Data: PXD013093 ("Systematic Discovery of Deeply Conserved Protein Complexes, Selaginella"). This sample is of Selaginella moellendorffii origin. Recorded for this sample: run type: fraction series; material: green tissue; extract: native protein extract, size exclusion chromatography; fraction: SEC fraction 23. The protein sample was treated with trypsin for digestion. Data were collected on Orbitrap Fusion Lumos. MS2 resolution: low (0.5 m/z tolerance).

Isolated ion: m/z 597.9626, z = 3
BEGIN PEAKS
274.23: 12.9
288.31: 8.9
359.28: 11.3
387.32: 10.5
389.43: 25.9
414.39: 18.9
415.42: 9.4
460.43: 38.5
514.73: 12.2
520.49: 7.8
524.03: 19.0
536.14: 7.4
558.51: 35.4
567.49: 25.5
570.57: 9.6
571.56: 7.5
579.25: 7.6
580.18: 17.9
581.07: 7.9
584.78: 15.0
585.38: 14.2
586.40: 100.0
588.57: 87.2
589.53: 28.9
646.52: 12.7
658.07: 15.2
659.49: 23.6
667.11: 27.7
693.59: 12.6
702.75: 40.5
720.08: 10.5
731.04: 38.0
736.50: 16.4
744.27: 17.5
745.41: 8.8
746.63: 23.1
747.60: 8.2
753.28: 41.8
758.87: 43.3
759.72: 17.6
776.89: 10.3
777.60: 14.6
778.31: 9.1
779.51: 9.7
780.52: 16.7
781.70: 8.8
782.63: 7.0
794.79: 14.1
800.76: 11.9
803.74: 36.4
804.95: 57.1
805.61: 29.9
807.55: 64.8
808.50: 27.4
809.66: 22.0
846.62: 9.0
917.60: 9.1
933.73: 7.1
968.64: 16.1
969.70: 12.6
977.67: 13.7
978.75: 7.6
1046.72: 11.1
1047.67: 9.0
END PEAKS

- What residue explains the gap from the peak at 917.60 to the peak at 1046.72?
  The distance between the peaks is 129.12, which fits the residue mass of glutamate (E), 129.04.

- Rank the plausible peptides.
  DATDDKVTAESAQATLR
Reliability: 0.99

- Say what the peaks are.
  y2 or b3 at 288.31 | y3 at 389.43 | y4 at 460.43 | b10++ at 524.03 | y15+++ at 536.14 | b11-H2O++ at 558.51 | b11++ at 567.49 | y5 at 588.57 | y5 M+1 at 589.53 | b6 at 646.52 | b13-H2O++ at 658.07 | y6 at 659.49 | b13++ at 667.11 | b14-H2O++ at 693.59 | b14++ at 702.75 | y7 at 746.63 | y7 M+1 at 747.60 | y14++ or b15++ at 753.28 | y15++ at 803.74 | b8 at 846.62 | b9 at 917.60 | b10 at 1046.72

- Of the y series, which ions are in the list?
  y3, y4, y5, y6, y7 and y15.

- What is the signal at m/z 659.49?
  For m/z 659.49, the assignment is y6: the last 6 residues (AQATLR), charge 1+.

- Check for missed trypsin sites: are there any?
  missed=1; after K6.